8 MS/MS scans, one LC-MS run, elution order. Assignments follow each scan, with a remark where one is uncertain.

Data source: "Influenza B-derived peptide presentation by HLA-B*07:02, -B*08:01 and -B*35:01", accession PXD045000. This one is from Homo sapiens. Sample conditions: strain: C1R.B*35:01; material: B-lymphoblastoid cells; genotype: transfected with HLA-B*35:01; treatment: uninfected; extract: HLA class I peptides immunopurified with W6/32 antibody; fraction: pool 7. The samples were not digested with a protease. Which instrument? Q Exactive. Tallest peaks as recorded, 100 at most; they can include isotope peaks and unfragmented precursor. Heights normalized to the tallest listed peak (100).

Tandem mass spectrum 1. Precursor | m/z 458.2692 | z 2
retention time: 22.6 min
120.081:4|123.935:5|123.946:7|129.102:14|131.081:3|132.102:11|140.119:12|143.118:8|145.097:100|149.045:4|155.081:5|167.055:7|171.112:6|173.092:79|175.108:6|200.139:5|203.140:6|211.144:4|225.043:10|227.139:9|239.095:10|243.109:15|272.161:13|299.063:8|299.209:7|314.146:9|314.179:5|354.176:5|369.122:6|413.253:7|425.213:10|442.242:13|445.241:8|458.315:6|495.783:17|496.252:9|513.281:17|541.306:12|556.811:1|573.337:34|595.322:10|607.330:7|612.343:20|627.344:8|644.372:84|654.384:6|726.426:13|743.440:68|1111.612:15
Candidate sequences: {"TAVAKNQAL": 0.95}
Peaks accounted for:
  132.102 y1
  203.140 y2
  445.241 y4
  573.337 y5
  644.372 y6
  743.440 y7
  173.092 b2
  272.161 b3
  627.344 y6-NH3
  314.179 y6-NH3 2+
  155.081 b2-H2O
  145.097 a2
  143.118 int. AV-CO
  171.112 int. AV
  200.139 int. AK
  243.109 int. NQ
  299.209 int. VAK
  314.146 int. NQA
  413.253 int. VAKN
  442.242 int. AKNQ

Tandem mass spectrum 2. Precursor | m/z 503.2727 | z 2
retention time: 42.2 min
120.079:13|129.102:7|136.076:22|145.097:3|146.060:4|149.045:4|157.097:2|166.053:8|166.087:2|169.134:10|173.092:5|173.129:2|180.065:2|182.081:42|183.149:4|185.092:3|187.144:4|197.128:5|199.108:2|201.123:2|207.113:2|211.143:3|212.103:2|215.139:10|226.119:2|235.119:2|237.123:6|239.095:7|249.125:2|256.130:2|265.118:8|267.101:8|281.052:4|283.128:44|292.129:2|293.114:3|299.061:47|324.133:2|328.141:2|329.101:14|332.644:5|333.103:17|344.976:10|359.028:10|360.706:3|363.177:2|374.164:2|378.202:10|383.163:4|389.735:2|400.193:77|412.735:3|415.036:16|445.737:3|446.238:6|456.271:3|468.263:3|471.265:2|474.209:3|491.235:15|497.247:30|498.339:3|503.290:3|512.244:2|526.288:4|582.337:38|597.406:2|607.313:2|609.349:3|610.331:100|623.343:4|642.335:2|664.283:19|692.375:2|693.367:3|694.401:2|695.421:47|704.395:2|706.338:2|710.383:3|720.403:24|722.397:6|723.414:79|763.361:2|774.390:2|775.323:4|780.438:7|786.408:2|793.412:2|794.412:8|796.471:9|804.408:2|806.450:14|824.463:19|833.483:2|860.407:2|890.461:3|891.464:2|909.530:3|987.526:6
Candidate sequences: {"RAGDPILTY": 0.90}
Peaks accounted for:
  182.081 y1
  283.128 y2
  400.193 b4
  497.247 b5
  249.125 b5 2+
  610.331 b6
  723.414 b7
  824.463 b8
  412.735 b8 2+
  265.118 y2-H2O
  378.202 y3-H2O
  383.163 b4-NH3
  806.450 b8-H2O
  582.337 a6
  695.421 a7
  796.471 a8
  183.149 int. PI-CO
  187.144 int. LT-CO
  197.128 int. LT-H2O
  211.143 int. PI
  215.139 int. LT
  136.076 immonium Y

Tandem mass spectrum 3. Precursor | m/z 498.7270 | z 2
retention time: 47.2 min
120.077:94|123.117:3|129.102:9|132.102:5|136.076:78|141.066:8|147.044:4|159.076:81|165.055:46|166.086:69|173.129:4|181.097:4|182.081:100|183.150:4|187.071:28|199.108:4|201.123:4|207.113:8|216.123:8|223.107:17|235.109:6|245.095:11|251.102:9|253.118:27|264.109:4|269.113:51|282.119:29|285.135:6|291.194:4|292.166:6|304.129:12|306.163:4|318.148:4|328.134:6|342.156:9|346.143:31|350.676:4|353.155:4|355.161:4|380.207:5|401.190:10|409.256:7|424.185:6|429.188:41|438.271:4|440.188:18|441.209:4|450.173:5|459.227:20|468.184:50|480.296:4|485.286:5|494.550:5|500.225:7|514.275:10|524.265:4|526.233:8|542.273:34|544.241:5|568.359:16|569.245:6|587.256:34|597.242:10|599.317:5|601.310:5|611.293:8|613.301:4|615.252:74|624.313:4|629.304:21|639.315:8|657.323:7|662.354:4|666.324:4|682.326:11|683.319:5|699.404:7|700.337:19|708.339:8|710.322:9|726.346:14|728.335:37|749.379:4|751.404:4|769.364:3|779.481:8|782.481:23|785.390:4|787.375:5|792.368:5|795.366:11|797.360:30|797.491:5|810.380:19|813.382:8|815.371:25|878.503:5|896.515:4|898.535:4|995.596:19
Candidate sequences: {"DASGHFLSY": 0.98}
Peaks accounted for:
  182.081 y1
  269.113 y2
  666.324 y5
  810.380 y7
  441.209 y8 2+
  187.071 b2
  468.184 b5
  615.252 b6
  728.335 b7
  815.371 b8
  251.102 y2-H2O
  792.368 y7-H2O
  450.173 b5-H2O
  597.242 b6-H2O
  710.322 b7-H2O
  797.360 b8-H2O
  159.076 a2
  440.188 a5
  587.256 a6
  700.337 a7
  787.375 a8
  264.109 int. SGH-H2O
  282.119 int. SGH
  342.156 int. GHF
  353.155 int. ASGH
  429.188 int. SGHF
  136.076 immonium Y

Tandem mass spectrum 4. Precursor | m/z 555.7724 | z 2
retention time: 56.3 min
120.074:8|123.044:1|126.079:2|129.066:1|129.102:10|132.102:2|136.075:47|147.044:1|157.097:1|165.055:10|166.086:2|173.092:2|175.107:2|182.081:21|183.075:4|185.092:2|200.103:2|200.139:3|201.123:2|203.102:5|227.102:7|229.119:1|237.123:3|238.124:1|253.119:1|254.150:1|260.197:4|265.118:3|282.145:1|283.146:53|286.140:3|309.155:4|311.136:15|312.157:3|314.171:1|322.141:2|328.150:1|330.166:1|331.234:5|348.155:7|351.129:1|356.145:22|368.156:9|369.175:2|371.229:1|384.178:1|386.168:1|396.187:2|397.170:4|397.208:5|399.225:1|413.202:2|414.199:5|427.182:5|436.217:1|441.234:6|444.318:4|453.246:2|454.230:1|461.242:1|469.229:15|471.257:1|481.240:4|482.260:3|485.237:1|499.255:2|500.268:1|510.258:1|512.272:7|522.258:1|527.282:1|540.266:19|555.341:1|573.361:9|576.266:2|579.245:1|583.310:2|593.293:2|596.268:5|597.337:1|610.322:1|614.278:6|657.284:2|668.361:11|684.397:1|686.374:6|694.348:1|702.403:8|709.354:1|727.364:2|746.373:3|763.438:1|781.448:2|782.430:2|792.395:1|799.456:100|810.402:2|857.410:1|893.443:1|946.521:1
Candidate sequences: {"EAQGLDITTY": 0.95}
Peaks accounted for:
  182.081 y1
  384.178 y3
  386.168 b4
  499.255 b5
  614.278 b6
  727.364 b7
  265.118 y2-H2O
  183.075 b2-H2O
  311.136 b3-H2O
  368.156 b4-H2O
  481.240 b5-H2O
  596.268 b6-H2O
  709.354 b7-H2O
  810.402 b8-H2O
  173.092 a2
  471.257 a5
  286.140 int. GLD
  312.157 int. DIT-H2O
  330.166 int. DIT
  399.225 int. GLDI
  414.199 int. QGLD
  136.075 immonium Y
Likely interfering peptide: YFPEEIAKL [z=2] - y1 132.102, y2 260.197, y3 331.234, y4 444.318, y5 573.361, y6 702.403, y7 799.456, y8 946.521

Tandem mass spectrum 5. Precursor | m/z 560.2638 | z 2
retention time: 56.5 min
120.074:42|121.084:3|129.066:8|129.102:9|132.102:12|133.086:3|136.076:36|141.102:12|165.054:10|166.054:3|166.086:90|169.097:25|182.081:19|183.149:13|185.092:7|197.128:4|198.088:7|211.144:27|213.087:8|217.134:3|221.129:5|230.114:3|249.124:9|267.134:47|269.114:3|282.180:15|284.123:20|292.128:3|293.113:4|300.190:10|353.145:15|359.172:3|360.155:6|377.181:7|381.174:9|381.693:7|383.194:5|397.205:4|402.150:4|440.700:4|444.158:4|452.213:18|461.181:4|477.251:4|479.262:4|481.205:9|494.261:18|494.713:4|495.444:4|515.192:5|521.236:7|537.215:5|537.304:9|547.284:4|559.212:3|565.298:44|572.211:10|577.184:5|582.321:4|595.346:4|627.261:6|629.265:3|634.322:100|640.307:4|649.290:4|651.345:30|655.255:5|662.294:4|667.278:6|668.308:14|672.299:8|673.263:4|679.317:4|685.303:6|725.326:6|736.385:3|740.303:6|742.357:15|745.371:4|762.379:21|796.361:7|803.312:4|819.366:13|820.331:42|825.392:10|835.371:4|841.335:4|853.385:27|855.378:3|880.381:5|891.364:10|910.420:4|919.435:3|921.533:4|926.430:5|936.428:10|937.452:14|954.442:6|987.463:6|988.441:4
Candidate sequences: {"[Gln->pyro-Glu]-QAM[Oxidation]GQQPITF": 0.70}
Peaks accounted for:
  166.086 y1
  267.134 y2
  937.452 y8
  515.192 b5
  740.303 b7
  853.385 b8
  954.442 b9
  249.124 y2-H2O
  919.435 y8-H2O
  835.371 b8-H2O
  936.428 b9-H2O
  825.392 a8

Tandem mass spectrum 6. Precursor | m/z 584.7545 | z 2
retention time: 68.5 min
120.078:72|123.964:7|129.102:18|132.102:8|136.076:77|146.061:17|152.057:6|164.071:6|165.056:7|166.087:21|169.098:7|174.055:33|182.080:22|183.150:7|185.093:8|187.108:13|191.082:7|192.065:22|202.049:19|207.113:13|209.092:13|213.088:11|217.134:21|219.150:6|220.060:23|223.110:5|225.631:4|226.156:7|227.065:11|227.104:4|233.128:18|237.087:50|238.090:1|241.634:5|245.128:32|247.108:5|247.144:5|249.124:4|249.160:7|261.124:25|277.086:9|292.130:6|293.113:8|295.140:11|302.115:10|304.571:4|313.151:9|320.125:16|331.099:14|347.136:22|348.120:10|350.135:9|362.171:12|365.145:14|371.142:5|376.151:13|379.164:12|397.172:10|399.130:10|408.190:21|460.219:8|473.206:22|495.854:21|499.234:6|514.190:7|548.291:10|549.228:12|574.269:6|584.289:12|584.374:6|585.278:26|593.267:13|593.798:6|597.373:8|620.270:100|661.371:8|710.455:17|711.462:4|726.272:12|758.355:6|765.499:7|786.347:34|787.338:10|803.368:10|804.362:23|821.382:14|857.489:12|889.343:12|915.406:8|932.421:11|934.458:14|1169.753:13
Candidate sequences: unassigned

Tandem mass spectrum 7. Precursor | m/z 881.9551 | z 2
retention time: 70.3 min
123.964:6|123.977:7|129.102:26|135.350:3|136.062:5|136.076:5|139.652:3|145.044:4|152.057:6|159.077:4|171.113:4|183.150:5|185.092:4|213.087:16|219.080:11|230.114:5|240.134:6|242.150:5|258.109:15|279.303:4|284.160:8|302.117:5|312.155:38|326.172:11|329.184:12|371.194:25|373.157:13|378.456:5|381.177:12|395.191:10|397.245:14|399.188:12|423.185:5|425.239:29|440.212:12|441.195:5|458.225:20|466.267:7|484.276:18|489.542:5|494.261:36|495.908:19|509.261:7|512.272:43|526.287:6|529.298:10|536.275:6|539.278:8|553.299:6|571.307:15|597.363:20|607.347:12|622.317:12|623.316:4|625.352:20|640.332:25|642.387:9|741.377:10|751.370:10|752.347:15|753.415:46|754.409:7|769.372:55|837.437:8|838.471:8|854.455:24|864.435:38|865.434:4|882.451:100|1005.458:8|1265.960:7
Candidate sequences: {"YVFDRRWDRFRF": 0.35}
Peaks accounted for:
  625.352 y4
  837.437 b6
  512.272 b7 2+
  607.347 y4-H2O
  136.076 immonium Y

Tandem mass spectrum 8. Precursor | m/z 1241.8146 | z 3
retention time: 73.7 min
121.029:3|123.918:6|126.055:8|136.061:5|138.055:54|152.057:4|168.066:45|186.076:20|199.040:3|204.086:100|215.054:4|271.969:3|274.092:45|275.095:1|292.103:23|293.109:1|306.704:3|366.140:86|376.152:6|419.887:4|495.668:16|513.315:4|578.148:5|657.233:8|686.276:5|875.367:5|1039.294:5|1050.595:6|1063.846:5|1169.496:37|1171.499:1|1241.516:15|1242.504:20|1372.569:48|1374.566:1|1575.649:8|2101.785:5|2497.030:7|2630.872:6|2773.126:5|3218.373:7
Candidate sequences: none found